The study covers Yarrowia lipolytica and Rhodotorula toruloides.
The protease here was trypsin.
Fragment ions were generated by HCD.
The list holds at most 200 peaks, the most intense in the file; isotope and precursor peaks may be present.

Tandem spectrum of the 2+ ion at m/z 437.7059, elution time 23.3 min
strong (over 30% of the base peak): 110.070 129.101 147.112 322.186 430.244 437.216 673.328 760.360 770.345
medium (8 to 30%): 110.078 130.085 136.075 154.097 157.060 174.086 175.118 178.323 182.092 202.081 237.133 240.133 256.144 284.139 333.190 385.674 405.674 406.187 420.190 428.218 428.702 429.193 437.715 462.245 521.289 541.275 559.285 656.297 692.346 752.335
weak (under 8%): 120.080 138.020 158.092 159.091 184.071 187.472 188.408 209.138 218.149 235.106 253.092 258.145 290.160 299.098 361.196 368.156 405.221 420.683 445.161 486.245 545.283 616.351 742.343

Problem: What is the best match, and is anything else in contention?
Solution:
- NSNEPWK [0.99]

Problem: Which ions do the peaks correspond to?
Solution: y1-H2O+ = 129.10, y1-NH3+ = 130.09, y1+ = 147.11, immonium W = 159.09, a2+ = 174.09, b2-H2O+ = 184.07, b2+ = 202.08, int. PW-CO = 256.14, int. PW = 284.14, b3-NH3+ = 299.10, y2+ = 333.19, p-H2O++ = 428.70, p-NH3++ = 429.19, y3+ = 430.24, b4+ = 445.16, y4-H2O+ = 541.28, y4+ = 559.29, y5-NH3+ = 656.30, y5+ = 673.33, y6-H2O+ = 742.34, y6+ = 760.36

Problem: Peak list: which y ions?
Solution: y1, y2, y3, y4, y5 and y6.

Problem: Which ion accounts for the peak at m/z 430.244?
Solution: m/z 430.244 is identified as y3+, representing the last 3 residues (PWK), charge 1+.

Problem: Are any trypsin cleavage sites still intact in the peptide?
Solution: None present.